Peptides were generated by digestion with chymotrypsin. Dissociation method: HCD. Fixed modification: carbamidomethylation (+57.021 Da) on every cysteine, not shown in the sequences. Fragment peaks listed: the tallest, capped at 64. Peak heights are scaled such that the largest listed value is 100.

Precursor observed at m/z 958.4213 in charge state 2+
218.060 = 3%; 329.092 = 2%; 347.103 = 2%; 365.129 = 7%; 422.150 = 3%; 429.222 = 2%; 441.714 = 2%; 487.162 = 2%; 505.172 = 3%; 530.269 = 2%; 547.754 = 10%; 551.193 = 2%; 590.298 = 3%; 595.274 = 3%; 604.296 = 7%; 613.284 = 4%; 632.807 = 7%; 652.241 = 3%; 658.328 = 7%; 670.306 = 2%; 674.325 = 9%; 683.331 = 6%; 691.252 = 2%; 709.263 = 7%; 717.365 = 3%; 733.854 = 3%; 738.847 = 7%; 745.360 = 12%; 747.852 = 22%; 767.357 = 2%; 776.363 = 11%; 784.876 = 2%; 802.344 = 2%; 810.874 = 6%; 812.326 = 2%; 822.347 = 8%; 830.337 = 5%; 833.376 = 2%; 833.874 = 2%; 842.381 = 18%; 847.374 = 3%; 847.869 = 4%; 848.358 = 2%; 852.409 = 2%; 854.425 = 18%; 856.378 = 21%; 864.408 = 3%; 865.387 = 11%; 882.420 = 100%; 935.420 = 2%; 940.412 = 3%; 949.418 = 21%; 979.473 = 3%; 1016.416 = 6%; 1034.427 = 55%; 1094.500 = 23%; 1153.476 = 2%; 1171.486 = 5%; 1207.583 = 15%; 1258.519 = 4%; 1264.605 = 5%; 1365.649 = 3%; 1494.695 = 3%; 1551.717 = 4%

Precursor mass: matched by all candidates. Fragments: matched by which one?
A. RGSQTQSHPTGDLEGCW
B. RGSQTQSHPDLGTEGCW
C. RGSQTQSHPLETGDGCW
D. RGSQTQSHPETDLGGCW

B, which is RGSQTQSHPDLGTEGCW.

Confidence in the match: very high, 99%
Annotated peaks:
- 218.060: GC internal
- 329.092: EGC-H2O internal
- 347.103: EGC internal
- 365.129: y2
- 422.150: y3
- 429.222: b4
- 441.714: b8++
- 530.269: b5
- 547.754: b10++
- 551.193: y4
- 604.296: b11++
- 613.284: PDLGTE internal
- 632.807: b12++
- 652.241: y5
- 658.328: b6
- 674.325: b13-H2O++
- 683.331: b13++
- 691.252: y6-H2O
- 709.263: y6
- 717.365: a7
- 738.847: b14-H2O++
- 745.360: b7
- 747.852: b14++
- 767.357: b15-H2O++
- 776.363: b15++
- 822.347: y7
- 847.374: b16-H2O++
- 847.869: b16-NH3++
- 854.425: a8
- 856.378: b16++
- 864.408: b8-H2O
- 865.387: b8-NH3
- 882.420: b8
- 949.418: parent-H2O++
- 979.473: b9
- 1016.416: y9-H2O
- 1034.427: y9
- 1094.500: b10
- 1153.476: y10-H2O
- 1171.486: y10
- 1207.583: b11
- 1258.519: y11
- 1264.605: b12
- 1365.649: b13
- 1494.695: b14
- 1551.717: b15